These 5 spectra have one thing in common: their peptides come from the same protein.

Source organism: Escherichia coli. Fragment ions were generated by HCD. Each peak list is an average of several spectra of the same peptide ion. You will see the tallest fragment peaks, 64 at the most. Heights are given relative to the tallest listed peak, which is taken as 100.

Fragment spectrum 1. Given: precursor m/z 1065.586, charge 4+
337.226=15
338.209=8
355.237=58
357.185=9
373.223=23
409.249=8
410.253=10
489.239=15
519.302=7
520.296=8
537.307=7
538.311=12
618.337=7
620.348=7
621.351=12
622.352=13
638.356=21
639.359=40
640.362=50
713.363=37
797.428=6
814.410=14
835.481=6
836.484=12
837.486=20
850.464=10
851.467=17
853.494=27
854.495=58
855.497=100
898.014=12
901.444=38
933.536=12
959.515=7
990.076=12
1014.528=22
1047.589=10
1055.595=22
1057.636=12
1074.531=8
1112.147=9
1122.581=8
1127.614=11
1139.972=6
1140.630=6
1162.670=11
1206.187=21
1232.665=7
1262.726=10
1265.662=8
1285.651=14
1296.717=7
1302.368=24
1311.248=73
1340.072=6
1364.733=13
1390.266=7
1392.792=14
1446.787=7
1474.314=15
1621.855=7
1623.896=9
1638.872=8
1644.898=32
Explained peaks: b3-H2O+ (337.226), b3-NH3+ (338.209), b3+ (355.237), y6++ (357.185), y3+ (373.223), int. PIYD (489.239), y6+ (713.363), y7+ (814.410), y16++ (898.014), y8+ (901.444), y17++ (933.536), b16-H2O++ (959.515), y18++ (990.076), y9+ (1014.528), y19++ (1055.595), y20++ (1112.147), y10+ (1127.614), y21++ (1162.670), y22++ (1206.187), y23++ (1262.726), y24++ (1311.248), y35+++ (1340.072), y25++ (1392.792), y26++ (1474.314), b13-NH3+ (1621.855), b13+ (1638.872), y29++ (1644.898)
Candidates, best first: {"QLLPIYDKPMIYYPLSTLMLAGIRDILIISTPQDTPR": 0.99}

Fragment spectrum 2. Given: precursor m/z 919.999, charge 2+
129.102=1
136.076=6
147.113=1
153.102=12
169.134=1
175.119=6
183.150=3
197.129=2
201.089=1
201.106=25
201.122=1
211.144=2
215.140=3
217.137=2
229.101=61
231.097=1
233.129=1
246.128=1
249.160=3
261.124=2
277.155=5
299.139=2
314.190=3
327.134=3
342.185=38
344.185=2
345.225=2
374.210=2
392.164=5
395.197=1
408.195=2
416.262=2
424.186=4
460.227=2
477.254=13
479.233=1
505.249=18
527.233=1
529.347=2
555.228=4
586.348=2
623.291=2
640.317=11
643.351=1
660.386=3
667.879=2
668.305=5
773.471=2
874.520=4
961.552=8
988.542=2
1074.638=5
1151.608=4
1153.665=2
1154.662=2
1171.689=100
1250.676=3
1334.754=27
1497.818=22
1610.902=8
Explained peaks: Imm-Y (136.076), y1+ (175.119), int. PL-CO (183.150), int. TL-H2O (197.129), a2+ (201.106), int. LS (201.122), int. PL (211.144), int. TL (215.140), b2+ (229.101), int. YP-CO (233.129), int. IY-CO (249.160), int. YP (261.124), int. IY (277.155), int. YY-CO (299.139), a3+ (314.190), int. YY (327.134), b3+ (342.185), y3+ (345.225), int. YPL (374.210), int. MIY (408.195), y4+ (416.262), int. YYP (424.186), a4+ (477.254), b4+ (505.249), y5+ (529.347), y11++ (586.348), int. PLSTLM (643.351), y6+ (660.386), y12++ (667.879), y7+ (773.471), y8+ (874.520), y9+ (961.552), y10+ (1074.638), y11-NH3+ (1154.662), y11+ (1171.689), y12+ (1334.754), y13+ (1497.818), y14+ (1610.902)
Candidates, best first: {"PMIYYPLSTLMLAGIR": 0.99}

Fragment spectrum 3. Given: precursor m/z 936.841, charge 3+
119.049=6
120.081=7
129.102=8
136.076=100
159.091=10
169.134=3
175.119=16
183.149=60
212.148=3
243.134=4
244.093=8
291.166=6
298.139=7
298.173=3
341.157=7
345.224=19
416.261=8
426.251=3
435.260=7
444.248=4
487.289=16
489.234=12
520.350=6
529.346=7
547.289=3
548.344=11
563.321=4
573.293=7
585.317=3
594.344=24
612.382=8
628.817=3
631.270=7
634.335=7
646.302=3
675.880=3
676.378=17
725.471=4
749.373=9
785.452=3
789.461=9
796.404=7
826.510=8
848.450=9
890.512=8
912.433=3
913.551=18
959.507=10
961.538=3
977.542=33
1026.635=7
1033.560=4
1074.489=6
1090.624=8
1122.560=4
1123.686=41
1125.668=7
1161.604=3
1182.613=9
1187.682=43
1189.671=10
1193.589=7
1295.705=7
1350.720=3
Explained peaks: Imm-Y (136.076), y1+ (175.119), int. PLS (298.173), y3+ (345.224), y4+ (416.261), b4+ (435.260), int. LPIY (487.289), int. PIYD (489.234), a5+ (520.350), y5+ (529.346), b5+ (548.344), y11++ (594.344), y6-CH4SO+ (612.382), y12++ (675.880), y6+ (676.378), y7-CH4SO+ (725.471), y7+ (789.461), y8-CH4SO+ (826.510), y8+ (890.512), y9-CH4SO+ (913.551), y9+ (977.542), y10-CH4SO+ (1026.635), y10+ (1090.624), y11-CH4SO+ (1123.686), b10+ (1182.613), y11+ (1187.682), b11+ (1295.705)
Candidates, best first: {"Q[-17.0265]LLPIYDKPMIYYPLSTLM[+15.9949]LAGIR": 0.99}

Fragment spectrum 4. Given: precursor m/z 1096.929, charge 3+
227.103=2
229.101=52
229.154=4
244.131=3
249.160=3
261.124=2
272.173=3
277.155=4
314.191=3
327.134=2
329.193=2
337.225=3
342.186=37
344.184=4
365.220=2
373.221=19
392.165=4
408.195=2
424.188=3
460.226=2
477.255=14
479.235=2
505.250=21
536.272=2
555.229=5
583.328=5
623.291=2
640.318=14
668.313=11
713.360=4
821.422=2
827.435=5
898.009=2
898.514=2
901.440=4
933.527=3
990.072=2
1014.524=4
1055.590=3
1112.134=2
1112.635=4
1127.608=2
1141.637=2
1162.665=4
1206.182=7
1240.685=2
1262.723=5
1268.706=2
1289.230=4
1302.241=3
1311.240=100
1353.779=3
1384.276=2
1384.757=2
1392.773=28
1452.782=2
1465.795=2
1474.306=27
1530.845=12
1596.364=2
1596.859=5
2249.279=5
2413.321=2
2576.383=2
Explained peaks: b2+ (229.101), int. IY-CO (249.160), int. YP (261.124), y2+ (272.173), int. IY (277.155), a3+ (314.191), int. YY (327.134), b3+ (342.186), y3+ (373.221), int. MIY (408.195), int. YYP (424.188), a4+ (477.255), b4+ (505.250), a5+ (640.318), b5+ (668.313), y6+ (713.360), y16++ (898.009), y16++ 13C (898.514), y8+ (901.440), y17++ (933.527), y18++ (990.072), y9+ (1014.524), y19++ (1055.590), y20++ (1112.134), y20++ 13C (1112.635), y10+ (1127.608), y21++ (1162.665), y22++ (1206.182), y11+ (1240.685), y23++ (1262.723), y24-H2O++ (1302.241), y24++ (1311.240), y12+ (1353.779), y25++ (1392.773), y26-NH3++ (1465.795), y26++ (1474.306), y27++ (1530.845), y28++ (1596.364), y28++ 13C (1596.859)
Candidates, best first: {"PMIYYPLSTLMLAGIRDILIISTPQDTPR": 0.99}

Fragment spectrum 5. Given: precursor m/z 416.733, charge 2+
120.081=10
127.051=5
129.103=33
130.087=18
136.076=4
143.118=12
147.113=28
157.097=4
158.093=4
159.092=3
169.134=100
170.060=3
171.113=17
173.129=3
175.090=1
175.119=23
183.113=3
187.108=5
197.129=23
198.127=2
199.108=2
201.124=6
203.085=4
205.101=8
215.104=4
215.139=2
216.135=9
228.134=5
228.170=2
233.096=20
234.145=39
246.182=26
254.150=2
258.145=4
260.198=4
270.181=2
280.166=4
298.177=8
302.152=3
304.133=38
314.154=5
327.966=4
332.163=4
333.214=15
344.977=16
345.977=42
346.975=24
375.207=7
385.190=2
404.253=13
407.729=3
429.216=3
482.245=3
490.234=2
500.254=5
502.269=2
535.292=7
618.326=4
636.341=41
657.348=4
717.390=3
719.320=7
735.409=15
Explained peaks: y1-H2O+ (129.103), y1-NH3+ (130.087), int. AV-CO (143.118), y1+ (147.113), a2+ (169.134), int. AV (171.113), int. VT-CO (173.129), int. MA-CO (175.090), int. VT-H2O (183.113), int. VS (187.108), b2+ (197.129), int. VT (201.124), int. MA (203.085), int. TM-CO (205.101), y2-H2O+ (216.135), int. TM (233.096), y2+ (234.145), int. AVS (258.145), a3+ (270.181), b3-H2O+ (280.166), b3+ (298.177), int. MAV (302.152), int. TMA (304.133), int. VTM-H2O (314.154), int. VTM (332.163), y3+ (333.214), y4+ (404.253), p-H2O++ (407.729), b4+ (429.216), b5-H2O+ (482.245), b5+ (500.254), y5+ (535.292), y6-H2O+ (618.326), y6+ (636.341), y7+ (735.409)
Candidates, best first: {"PVTMAVSK": 0.99}

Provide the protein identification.
Glucose-1-phosphate thymidylyltransferase 1 (rfbA, P37744).

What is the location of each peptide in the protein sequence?
PVTMAVSK (19-26), QLLPIYDKPMIYYPLSTLMLAGIR (27-50), QLLPIYDKPMIYYPLSTLMLAGIRDILIISTPQDTPR (27-63), PMIYYPLSTLMLAGIR (35-50), PMIYYPLSTLMLAGIRDILIISTPQDTPR (35-63).

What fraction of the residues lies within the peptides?
45 of 293 residues (15%).